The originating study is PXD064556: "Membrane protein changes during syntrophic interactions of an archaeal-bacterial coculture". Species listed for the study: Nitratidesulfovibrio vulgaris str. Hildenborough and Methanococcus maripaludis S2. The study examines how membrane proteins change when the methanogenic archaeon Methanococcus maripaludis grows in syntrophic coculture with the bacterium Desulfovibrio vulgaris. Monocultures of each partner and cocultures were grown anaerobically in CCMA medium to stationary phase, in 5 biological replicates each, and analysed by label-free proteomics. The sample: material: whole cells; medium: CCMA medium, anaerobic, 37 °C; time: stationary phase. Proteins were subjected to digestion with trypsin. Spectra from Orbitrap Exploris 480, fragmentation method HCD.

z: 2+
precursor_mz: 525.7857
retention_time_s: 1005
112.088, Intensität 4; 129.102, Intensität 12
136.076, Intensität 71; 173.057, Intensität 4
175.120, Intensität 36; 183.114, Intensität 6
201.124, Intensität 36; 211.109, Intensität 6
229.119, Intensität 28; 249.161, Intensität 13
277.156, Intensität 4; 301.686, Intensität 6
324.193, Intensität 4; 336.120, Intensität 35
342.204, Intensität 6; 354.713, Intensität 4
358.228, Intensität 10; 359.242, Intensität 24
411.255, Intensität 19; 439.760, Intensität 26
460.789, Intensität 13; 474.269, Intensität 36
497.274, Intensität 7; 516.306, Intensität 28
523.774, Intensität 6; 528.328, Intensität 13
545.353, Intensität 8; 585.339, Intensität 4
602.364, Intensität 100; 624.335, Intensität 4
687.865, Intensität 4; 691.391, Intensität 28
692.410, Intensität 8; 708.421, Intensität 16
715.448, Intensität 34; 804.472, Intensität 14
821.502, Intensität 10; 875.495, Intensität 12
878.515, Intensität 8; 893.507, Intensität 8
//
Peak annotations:
602.36: y5
136.08: imm. Y
175.12: y1
474.27: y4
336.12: b3
715.45: y6
439.76: y7++
359.24: y3
249.16: int YI-CO
358.23: y6++
878.52: y7
497.27: y8++
301.69: y5++
585.34: y5-NH3
173.06: b2
112.09: imm. R-NH3
277.16: int YI
Suggested sequence: GDYIKDIAR
Posterior probability: 0.99
Other possibilities: none close
Modified residues: none; Elemental formula: C46H75N13O15; Error: +6.0 ppm; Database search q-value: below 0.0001; Residues the ladder does not order: I7-A8
Looks chimeric with: EVIYTLRR (2+, m/z 525.31): b2 229.12, b3 342.20, y4 545.35, y5 708.42, y6 821.50